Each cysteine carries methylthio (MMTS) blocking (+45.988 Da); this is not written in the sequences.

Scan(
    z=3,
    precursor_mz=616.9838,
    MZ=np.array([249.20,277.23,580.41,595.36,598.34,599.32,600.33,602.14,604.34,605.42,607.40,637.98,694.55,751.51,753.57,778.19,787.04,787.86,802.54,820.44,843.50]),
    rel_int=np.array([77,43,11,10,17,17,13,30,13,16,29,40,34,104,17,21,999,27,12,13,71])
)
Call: YLANLDATLSYDSFKK - 90%
Modifications: none | Elemental formula: C85H129N19O27 | Mass error: -0.5 ppm | Intensity explained: 83% | Protein: Trifunctional enzyme subunit alpha, mitochondrial (BEMITA_LOCUS118, A0AAI8Y632) | Residues the ladder does not order: Y1-L2, D6-K16
Annotated peaks: a2 at 249.20 | b2 at 277.23 | y5-NH3 at 607.40 | y11 2+ at 637.98 | y12 2+ at 694.55 | y13 2+ at 751.51 | y14-H2O 2+ at 778.19 | y14 2+ at 787.04

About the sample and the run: The sample was sourced from Bemisia tabaci. Protein digestion was performed with trypsin. Instrument: LTQ Orbitrap Velos. Fragments were measured at unit resolution, so match them within 0.5 m/z.